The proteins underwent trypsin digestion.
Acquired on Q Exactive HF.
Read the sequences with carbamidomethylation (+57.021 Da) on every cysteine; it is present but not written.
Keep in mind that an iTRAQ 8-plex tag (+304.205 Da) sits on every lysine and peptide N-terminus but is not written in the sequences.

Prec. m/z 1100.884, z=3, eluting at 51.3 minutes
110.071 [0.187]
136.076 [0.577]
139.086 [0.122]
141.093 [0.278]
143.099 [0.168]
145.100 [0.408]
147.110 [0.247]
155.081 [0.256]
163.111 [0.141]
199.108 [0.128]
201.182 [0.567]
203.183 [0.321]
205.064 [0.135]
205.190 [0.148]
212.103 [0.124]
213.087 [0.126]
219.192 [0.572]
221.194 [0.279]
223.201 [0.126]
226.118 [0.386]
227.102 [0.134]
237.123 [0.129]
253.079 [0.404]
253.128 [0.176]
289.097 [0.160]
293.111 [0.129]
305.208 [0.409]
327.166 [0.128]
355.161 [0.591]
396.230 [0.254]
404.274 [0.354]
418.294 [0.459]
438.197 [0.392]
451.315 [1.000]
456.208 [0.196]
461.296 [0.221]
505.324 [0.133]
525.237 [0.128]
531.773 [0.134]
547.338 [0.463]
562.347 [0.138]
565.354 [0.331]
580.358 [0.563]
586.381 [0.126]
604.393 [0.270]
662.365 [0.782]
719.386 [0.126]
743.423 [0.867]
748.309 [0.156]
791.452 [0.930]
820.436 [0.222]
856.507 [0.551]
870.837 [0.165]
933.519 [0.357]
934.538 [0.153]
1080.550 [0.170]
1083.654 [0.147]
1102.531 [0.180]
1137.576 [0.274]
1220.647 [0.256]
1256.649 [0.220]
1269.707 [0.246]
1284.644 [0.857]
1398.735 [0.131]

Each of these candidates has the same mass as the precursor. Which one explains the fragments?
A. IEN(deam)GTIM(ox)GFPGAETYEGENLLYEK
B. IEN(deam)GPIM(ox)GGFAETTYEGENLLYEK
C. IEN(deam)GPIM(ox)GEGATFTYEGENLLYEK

A. Matched b and y ions: 15 for A, 11 for B and 11 for C.

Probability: 0.99
Matched peaks:
y1	451.315
y3	743.423
b9	1284.644
b3	662.365
int(PGAE)	355.161
Y immonium	136.076
y2	580.358
y4	856.507
b2	547.338
b1	418.294
int(PGA)	226.118
b6	933.519
b8	1137.576
int(PG)	155.081
b9-CH4SO	1220.647
y8	1269.707
b5	820.436
a9	1256.649
int(PGAET)	456.208
y17-NH3²⁺	1102.531
b7	1080.550
y2-H2O	562.347
int(M(ox)G)	205.064
y9	1398.735
int(YE)	293.111
b4	719.386